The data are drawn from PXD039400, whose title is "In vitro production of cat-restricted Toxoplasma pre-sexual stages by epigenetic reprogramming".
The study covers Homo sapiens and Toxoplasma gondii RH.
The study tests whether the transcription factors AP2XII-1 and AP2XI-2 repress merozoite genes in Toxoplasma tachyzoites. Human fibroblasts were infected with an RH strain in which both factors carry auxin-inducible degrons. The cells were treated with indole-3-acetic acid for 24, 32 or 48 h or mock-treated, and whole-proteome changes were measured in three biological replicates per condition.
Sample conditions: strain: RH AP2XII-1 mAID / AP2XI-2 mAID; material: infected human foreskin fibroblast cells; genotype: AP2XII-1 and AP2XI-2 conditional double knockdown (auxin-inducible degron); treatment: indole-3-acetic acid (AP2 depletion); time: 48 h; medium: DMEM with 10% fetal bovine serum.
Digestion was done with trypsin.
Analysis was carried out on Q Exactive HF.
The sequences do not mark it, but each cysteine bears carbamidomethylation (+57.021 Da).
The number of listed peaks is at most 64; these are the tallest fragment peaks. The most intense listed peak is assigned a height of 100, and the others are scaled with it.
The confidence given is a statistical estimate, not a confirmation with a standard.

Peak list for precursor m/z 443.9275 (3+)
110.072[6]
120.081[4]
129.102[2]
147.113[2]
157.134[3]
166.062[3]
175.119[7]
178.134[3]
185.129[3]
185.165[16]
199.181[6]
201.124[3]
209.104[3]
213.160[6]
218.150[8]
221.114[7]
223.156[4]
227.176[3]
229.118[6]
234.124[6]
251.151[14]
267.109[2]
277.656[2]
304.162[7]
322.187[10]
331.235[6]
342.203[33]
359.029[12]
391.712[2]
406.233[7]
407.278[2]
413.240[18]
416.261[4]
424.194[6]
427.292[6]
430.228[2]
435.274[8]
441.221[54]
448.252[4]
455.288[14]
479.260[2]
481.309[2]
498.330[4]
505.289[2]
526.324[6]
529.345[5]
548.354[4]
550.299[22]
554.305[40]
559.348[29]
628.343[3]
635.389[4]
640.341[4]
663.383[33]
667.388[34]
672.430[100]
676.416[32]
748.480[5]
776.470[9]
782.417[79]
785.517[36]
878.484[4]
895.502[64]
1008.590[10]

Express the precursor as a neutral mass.
Taking the proton mass 1.00728 off the m/z and then multiplying by 3 gives 1328.761 Da.

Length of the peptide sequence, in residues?
11 amino acid residues.

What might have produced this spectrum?
  LHALLDLLHER - 0.99

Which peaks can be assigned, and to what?
y6 (782.42) | y7 (895.50) | y3 (441.22) | y4 (554.31) | y5 (667.39) | b6 (663.38) | int(LLD) (342.20) | int(ALLD) (413.24) | b2 (251.15) | int(LLDL) (455.29) | y8 (1008.59) | b3 (322.19) | b7 (776.47) | b4 (435.27) | y2 (304.16) | y1 (175.12) | y3++ (221.11) | y10+++ (406.23) | y3-NH3 (424.19) | imm H (110.07) | int(LL-CO) (199.18) | int(LD) (229.12) | b5 (548.35) | a6 (635.39) | a2 (223.16) | y7++ (448.25) | int(AL-CO) (157.13) | int(HA) (209.10) | int(LL) (227.18) | int(LD-CO) (201.12) | int(AL) (185.13) | y6++ (391.71) | int(DLLH) (479.26) | int(HE) (267.11) | a4 (407.28) | y4++ (277.66)